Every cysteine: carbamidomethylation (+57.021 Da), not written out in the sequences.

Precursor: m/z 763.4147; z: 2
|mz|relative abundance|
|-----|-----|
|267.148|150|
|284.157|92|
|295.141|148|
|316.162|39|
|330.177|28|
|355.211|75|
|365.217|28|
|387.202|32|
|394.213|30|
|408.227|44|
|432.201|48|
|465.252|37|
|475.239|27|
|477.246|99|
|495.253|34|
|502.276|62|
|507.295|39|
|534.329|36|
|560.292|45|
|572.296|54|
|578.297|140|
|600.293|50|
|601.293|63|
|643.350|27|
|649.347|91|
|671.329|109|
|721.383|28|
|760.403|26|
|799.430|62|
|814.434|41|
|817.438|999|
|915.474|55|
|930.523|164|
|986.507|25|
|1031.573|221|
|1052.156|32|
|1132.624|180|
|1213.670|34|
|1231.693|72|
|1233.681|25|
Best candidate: FFVTTLPAFFHAK
ID confidence: near certain, 99%
Modified residues: none
Precursor mass error: +1.3 ppm
Intensity explained: 75%
Bonds covered: 8 of 12
Organism: Homo sapiens
Order not fixed by the main ion series: P7-A8, H11-K13
Peak assignments:
* 817.438 = y7
* 1031.573 = y9
* 1132.624 = y10
* 930.523 = y8
* 267.148 = a2
* 295.141 = b2
* 578.297 = b5-H2O
* 671.329 = int. PAFFHA
* 477.246 = b4-H2O
* 649.347 = y5
* 355.211 = y3
* 1231.693 = y11
* 502.276 = y4
* 600.293 = int. PAFFH
* 432.201 = int. FFH
* 1213.670 = y11-H2O
* 495.253 = b4
* 394.213 = b3

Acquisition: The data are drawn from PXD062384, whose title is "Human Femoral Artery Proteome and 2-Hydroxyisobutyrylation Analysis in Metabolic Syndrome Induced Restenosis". The sample was prepared from Homo sapiens. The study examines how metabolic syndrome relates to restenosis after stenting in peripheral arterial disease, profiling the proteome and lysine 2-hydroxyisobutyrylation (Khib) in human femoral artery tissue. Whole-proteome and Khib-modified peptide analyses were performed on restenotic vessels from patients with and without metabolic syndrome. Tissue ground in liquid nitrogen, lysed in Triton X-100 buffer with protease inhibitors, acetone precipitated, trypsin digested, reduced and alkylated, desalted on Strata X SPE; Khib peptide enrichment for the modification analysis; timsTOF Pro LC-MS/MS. Digestion: trypsin. MS used: timsTOF Pro. Peaks come from MaxQuant's processed lists, in which most multiply charged fragments are given as 1+.